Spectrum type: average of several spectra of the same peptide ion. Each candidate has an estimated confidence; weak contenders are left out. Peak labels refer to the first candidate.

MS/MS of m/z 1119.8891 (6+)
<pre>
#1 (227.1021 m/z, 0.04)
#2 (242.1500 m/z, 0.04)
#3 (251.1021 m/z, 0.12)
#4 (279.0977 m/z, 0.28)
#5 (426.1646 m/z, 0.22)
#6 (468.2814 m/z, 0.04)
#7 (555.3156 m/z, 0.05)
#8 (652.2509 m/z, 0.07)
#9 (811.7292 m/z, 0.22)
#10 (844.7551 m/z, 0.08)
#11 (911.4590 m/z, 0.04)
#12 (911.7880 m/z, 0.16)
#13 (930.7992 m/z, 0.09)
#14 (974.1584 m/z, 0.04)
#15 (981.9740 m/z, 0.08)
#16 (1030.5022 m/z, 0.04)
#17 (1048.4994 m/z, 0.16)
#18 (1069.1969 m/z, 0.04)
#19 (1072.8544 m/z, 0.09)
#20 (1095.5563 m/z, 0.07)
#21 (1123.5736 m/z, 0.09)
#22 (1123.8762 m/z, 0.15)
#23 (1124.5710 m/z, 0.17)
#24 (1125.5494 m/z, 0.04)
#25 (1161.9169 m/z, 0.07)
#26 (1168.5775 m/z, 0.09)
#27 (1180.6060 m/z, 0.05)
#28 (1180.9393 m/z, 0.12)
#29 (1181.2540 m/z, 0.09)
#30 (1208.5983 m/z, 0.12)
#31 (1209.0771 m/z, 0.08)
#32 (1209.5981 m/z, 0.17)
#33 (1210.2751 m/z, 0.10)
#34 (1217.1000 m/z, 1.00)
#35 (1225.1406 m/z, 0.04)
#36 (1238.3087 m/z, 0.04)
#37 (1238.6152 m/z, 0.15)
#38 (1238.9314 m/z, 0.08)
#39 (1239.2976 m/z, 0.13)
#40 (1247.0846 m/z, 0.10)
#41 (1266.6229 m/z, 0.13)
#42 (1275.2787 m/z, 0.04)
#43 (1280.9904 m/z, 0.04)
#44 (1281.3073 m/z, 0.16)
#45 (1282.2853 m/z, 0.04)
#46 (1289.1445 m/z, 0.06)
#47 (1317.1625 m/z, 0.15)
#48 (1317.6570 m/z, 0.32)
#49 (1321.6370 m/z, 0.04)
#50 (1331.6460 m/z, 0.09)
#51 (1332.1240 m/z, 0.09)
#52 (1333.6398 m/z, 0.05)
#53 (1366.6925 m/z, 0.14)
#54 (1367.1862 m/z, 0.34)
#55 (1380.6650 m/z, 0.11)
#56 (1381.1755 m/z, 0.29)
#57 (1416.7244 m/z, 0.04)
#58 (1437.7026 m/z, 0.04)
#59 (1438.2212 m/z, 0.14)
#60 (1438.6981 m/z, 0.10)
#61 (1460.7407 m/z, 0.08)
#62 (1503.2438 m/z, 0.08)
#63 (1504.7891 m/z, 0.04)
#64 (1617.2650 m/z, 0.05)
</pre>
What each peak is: 1168.5775 y21^2 | 1217.1000 y22^2 +P | 811.7292 y22^3 | 1266.6229 y23^2 +V | 844.7551 y23^3 | 1317.1625 y24^2 +T | 1366.6925 y25^2 +V | 911.4590 y25^3 | 1503.2438 y28^2 +SSV | 1069.1969 y30^3 +SL | 1123.5736 y31^3 +Y | 1238.3087 y35^3 | 1281.3073 y36^3 +Q(+0.98) | 279.0977 b2 +DY | 426.1646 b3 +F | 652.2509 b5 +PE | 1048.4994 b9 | 1321.6370 b11 +SW | 1247.0846 b23^2 | 1380.6650 b26^2 +PAV | 1617.2650 b31^2 | 1208.5983 y22-NH3^2 | 1030.5022 b9-H2O | 251.1021 a2 | 227.1021 internal PE | 242.1500 internal GAL | 1317.6570 y24^2 isotope | 1367.1862 y25^2 isotope | 1381.1755 b26^2 isotope
Best match: DYFPEPVTVSWNSGALTSGVHTFPAVLQ(+0.98)SSGLYSLSSVVTVPSSSLGTQTYIC(+57.02)NVNHKPSNTK 0.45 or DYFPEPVTVSWN(+0.98)SGALTSGVHTFPAVLQSSGLYSLSSVVTVPSSSLGTQTYIC(+57.02)NVNHKPSNTK 0.40
The doubt is over which residue is modified.

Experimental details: Dissociation method: HCD.